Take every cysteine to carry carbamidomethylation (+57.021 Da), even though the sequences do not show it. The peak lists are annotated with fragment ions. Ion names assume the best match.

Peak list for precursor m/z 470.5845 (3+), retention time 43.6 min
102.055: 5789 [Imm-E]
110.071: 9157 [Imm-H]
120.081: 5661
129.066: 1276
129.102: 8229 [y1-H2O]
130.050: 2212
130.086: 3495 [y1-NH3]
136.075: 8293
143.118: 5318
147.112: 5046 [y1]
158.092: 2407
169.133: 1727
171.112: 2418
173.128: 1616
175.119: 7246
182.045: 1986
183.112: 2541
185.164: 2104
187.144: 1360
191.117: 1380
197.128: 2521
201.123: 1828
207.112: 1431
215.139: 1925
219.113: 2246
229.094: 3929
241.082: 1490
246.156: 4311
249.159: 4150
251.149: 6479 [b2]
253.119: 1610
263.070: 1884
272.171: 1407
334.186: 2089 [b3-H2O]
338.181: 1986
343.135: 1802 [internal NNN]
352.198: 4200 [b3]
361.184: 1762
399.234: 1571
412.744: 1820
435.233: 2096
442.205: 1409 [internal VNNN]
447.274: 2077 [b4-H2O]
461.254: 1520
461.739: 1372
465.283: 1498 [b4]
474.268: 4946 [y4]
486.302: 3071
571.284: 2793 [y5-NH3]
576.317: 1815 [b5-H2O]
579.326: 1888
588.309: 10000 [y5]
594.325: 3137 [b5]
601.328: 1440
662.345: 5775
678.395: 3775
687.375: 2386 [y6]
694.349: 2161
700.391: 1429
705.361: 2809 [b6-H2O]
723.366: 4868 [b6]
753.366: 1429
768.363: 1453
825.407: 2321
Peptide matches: {"LHTLEEVNNNVK": 0.99}
Mods: none
Chemical formula: C60H100N18O21
Theoretical neutral mass: 1408.7310 Da
Precursor error: +0.4 ppm
Explained intensity: 43%
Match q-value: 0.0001
Measured neutral mass: 1408.732 Da
Order not fixed by the main ion series: L1-H2, N9-V11

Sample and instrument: Material from Mus musculus was analysed. Sample conditions: material: whole brain; genotype: wild type (Grb2 fl/fl control). The enzyme used for digestion was trypsin. Fragmentation: HCD; instrument: Q Exactive Plus.